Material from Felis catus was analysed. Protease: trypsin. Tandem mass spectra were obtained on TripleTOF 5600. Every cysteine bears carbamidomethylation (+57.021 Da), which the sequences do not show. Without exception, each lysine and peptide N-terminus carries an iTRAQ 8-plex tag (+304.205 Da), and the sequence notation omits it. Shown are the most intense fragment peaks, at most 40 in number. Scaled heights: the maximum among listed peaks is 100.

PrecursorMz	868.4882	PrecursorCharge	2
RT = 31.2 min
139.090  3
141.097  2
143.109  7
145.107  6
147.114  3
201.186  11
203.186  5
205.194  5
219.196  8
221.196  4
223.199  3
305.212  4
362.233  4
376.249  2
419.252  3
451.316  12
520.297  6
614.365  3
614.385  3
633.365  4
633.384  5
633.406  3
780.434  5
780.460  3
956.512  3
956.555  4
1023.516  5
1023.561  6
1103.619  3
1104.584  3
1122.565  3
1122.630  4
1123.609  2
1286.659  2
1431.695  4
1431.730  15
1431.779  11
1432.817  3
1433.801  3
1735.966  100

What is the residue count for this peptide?
11 amino acid residues.

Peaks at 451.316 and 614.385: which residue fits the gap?
Peak-to-peak difference 163.069; matches tyrosine (Y), residue mass 163.063.

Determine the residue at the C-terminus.
Lysine, symbol K.

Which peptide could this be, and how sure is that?
1. GGTLFGGEVYK, 99%

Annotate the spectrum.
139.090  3 n/a
141.097  2 n/a
143.109  7 n/a
145.107  6 n/a
147.114  3 n/a
201.186  11 n/a
203.186  5 n/a
205.194  5 n/a
219.196  8 n/a
221.196  4 n/a
223.199  3 n/a
305.212  4 cleaved tag
362.233  4 b1
376.249  2 n/a
419.252  3 b2
451.316  12 y1
520.297  6 b3
614.365  3 n/a
614.385  3 y2
633.365  4 n/a
633.384  5 b4
633.406  3 n/a
780.434  5 n/a
780.460  3 b5
956.512  3 n/a
956.555  4 n/a
1023.516  5 n/a
1023.561  6 b8
1103.619  3 y7
1104.584  3 b9-H2O
1122.565  3 n/a
1122.630  4 b9
1123.609  2 n/a
1286.659  2 n/a
1431.695  4 n/a
1431.730  15 n/a
1431.779  11 n/a
1432.817  3 n/a
1433.801  3 n/a
1735.966  100 n/a

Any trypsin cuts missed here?
No.

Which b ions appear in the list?
b1, b2, b3, b4, b5, b8 and b9.

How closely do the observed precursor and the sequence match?
Calculated m/z: 868.4956; error: -8.5 ppm.